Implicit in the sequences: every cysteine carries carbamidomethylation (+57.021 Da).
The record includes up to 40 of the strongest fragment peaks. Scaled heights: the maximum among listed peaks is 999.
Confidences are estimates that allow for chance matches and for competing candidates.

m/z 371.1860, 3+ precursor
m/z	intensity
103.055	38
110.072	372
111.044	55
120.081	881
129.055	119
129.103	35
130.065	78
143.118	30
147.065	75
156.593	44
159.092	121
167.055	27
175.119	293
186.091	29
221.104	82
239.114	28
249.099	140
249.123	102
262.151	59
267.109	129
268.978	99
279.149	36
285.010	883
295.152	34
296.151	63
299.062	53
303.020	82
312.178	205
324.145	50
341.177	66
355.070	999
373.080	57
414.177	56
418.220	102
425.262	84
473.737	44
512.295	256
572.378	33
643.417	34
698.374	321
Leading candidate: FEHWSIHR
P(correct): 99%
Mods: none | Matched intensity: 54% | From protein: ATP synthase subunit beta (atpD, P9WPU5) | Taxon: Mycobacterium tuberculosis
Peak annotations:
110.072: Imm-H
120.081: Imm-F
156.593: y2^2
159.092: Imm-W
175.119: y1
239.114: EH-CO internal
249.099: EH-H2O internal
249.123: a2
267.109: EH internal
279.149: y6^3
295.152: y2-NH3
296.151: HW-CO internal
312.178: y2
324.145: HW internal
341.177: y5-NH3^2
414.177: b3
418.220: y6^2
425.262: y3
473.737: y7-H2O^2
512.295: y4
698.374: y5

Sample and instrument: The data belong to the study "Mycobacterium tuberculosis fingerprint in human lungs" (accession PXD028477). The study covers Homo sapiens and Mycobacterium tuberculosis H37Rv. The sample: material: exhaled breath condensate; extract: total protein, trypsin digest. For digestion, trypsin was used. Instrument: Q Exactive HF-X.